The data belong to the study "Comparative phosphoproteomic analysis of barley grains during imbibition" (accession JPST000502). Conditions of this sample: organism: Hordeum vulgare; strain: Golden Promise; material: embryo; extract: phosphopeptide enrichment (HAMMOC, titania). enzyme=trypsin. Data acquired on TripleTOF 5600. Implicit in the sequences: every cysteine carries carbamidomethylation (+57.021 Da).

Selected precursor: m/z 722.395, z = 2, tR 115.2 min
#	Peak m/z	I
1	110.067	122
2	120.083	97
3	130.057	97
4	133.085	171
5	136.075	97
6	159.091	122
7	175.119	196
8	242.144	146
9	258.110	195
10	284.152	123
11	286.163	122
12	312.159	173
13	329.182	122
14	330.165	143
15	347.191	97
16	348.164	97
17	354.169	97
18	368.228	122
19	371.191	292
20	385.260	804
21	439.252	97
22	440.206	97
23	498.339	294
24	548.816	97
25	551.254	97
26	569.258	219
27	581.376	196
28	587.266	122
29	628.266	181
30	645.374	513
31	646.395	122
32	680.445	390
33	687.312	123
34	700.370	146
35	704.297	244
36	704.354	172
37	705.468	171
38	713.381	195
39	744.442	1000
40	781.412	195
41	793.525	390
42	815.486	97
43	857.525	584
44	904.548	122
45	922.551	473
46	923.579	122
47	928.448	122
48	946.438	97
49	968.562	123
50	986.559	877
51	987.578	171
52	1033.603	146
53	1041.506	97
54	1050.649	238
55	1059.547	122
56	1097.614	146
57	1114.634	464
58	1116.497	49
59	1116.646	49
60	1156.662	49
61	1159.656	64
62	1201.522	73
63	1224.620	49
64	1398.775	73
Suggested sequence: ESLQELVM(+15.99)LPLR
Confidence: 99%
Next best: none
Share of listed intensity explained: 64% | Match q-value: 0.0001 | Order not shown by the fragments: E1-L3, P10-L11
Labelled peaks:
175.119	y1
258.110	internal-QE
312.159	b3-H2O
329.182	internal-SLQ
330.165	b3
368.228	y3-NH3
371.191	internal-LQE
385.260	y3
440.206	b4-H2O
498.339	y4
548.816	y9-H2O^2
569.258	b5-H2O
581.376	y5-CH4SO
587.266	b5
645.374	y5
680.445	y6-CH4SO
713.381	parent-H2O^2
744.442	y6
781.412	b7-H2O
793.525	y7-CH4SO
857.525	y7
928.448	b8-H2O
946.438	b8
968.562	y8-H2O
986.559	y8
1059.547	b9
1097.614	y9-NH3
1114.634	y9